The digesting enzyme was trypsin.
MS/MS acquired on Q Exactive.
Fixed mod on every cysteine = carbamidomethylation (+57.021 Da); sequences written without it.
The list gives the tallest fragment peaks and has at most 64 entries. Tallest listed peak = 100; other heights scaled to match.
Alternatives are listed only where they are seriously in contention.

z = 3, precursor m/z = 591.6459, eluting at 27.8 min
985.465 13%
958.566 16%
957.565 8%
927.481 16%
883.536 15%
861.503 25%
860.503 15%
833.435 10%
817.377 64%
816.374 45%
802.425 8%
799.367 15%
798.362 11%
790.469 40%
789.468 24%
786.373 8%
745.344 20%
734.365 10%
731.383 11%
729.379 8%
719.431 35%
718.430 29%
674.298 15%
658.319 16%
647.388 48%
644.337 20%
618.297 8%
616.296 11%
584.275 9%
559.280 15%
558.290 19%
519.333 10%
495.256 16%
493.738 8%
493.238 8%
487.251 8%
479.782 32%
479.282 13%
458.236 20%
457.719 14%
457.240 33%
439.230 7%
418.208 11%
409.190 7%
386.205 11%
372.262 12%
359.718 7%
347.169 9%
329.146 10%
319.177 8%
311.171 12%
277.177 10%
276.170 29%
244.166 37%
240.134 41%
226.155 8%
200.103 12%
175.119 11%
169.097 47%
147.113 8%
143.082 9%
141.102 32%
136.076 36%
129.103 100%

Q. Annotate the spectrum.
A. {"y1-18": 129.103, "y1": 147.113, "int(AAG)": 200.103, "y2-18": 226.155, "int(AAP)": 240.134, "y2": 244.166, "int(AAAP)": 311.171, "b6-17^2": 329.146, "y7^2": 359.718, "y3": 372.262, "int(KDAA)": 386.205, "int(PAAAGA)": 439.230, "y10^2": 479.282, "y4": 519.333, "y6": 647.388, "b6": 674.298, "y7": 718.430, "b7": 745.344, "y8": 789.468, "b8-18": 798.362, "b8": 816.374, "y9": 860.503, "y10": 957.565}

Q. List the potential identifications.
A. (+42.01)-SETKDAAAPAAAGAFKPK [very high]